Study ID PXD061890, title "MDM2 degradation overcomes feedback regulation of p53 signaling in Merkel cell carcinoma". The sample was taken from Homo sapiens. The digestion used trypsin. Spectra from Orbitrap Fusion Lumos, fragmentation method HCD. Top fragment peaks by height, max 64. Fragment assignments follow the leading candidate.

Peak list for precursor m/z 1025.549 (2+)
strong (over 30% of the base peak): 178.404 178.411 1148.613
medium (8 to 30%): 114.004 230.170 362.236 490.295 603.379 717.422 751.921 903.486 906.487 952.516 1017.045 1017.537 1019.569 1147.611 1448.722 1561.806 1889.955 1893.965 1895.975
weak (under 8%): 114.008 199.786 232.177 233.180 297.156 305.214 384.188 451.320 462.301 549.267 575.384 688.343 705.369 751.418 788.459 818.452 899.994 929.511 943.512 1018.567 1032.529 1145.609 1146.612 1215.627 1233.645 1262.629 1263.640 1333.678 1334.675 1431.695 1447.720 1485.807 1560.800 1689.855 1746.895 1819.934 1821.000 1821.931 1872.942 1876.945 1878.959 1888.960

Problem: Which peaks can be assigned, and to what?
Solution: 297.156 internal-PAQ; 305.214 whole tag; 362.236 b1+; 384.188 internal-PAQS; 462.301 a2+; 490.295 b2+; 549.267 y5+; 575.384 a3+; 603.379 b3+; 688.343 y6-NH3+; 705.369 y6+; 717.422 b4+; 751.418 b11++; 751.921 b11++ isotope; 788.459 b5+; 818.452 y7+; 903.486 b6+; 1017.045 precursor-NH3++; 1018.567 y9+; 1019.569 y9+ isotope; 1032.529 b7+; 1145.609 b8+; 1146.612 b8+ isotope; 1147.611 y10+; 1215.627 b9-NH3+; 1262.629 y11+; 1333.678 y12+; 1334.675 y12+ isotope; 1447.720 y13+; 1560.800 y14+

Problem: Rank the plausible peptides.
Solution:
1. [+304.2071]-GQLNADEISLRPAQSF - confident, 99%

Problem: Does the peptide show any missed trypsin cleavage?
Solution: No missed cleavages.

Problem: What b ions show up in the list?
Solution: b1, b2, b3, b4, b5, b6, b7, b8 and b11.